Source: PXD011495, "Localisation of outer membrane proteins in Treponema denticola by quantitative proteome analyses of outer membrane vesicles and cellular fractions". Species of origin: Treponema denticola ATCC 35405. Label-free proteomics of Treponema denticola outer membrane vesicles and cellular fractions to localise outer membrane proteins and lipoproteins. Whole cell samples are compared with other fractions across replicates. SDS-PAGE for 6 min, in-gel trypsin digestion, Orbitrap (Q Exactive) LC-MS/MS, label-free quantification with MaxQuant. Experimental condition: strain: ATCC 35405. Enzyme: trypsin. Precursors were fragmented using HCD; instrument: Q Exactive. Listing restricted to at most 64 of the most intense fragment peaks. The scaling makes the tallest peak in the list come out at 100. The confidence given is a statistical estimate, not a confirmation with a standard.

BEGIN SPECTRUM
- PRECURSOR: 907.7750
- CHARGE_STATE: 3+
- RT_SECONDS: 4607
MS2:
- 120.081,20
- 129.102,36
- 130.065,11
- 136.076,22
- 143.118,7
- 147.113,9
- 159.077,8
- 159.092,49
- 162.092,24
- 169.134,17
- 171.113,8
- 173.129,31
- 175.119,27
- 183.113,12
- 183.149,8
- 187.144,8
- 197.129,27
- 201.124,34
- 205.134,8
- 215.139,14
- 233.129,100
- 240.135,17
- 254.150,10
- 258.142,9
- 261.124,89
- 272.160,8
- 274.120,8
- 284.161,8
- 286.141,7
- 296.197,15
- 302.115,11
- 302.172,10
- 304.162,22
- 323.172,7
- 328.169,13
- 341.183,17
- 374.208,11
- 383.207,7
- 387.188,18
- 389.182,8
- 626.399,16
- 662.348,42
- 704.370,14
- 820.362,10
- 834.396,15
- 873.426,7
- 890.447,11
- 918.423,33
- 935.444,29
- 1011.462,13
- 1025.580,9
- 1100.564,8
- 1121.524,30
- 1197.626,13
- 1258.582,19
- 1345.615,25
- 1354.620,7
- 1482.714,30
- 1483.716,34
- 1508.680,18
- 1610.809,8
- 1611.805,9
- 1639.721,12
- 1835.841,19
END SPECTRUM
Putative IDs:
- ISLTGLDWPVMYSHWTGDTKEER - very strong, 99%
Modified residues: none; Chemical formula: C122H181N31O38S; Calculated monoisotopic mass: 2720.2905 Da; Precursor mass error: +4.7 ppm; Backbone bonds with an ion: 13 of 22; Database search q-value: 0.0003; Measured neutral mass: 2720.303 Da
Annotated peaks: 175.119 [y1], 304.162 [y2], 662.348 [y5], 834.396 [y7], 935.444 [y8], 1121.524 [y9], 1258.582 [y10], 1345.615 [y11], 1508.680 [y12], 1639.721 [y13], 820.362 [y13(2+)], 1835.841 [y15], 918.423 [y15(2+)], 1011.462 [y16(2+)], 201.124 [b2], 183.113 [b2-H2O], 296.197 [b3-H2O], 173.129 [a2], 254.150 [int. LTG-H2O], 272.160 [int. LTG], 284.161 [int. SLT-H2O], 286.141 [int. GLD], 302.172 [int. SLT], 328.169 [int. PVM], 383.207 [int. WPV], 387.188 [int. KEE], 136.076 [imm. Y], 159.092 [imm. W]